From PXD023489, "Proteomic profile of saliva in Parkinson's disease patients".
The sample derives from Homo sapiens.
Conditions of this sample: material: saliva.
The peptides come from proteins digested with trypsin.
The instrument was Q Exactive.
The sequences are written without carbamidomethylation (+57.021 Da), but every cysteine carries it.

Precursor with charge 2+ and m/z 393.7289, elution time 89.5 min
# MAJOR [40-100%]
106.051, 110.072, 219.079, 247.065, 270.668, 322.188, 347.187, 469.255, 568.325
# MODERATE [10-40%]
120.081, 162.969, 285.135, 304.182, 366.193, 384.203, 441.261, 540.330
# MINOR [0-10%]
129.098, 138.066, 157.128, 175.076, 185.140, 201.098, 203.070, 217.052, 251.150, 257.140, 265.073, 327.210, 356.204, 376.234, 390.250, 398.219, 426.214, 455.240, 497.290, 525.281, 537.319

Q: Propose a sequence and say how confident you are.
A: ALHFVIS
Conf.: very likely

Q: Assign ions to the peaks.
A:
- b4, 469.255
- b3, 322.188
- y1, 106.051
- b5, 568.325
- imm. H, 110.072
- a5, 540.330
- imm. F, 120.081
- internal HF, 285.135
- a4, 441.261
- b3-H2O, 304.182
- internal HFV, 384.203
- internal HF-CO, 257.140
- internal LHF, 398.219
- internal LH, 251.150
- internal LHFV, 497.290

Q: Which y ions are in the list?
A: y1.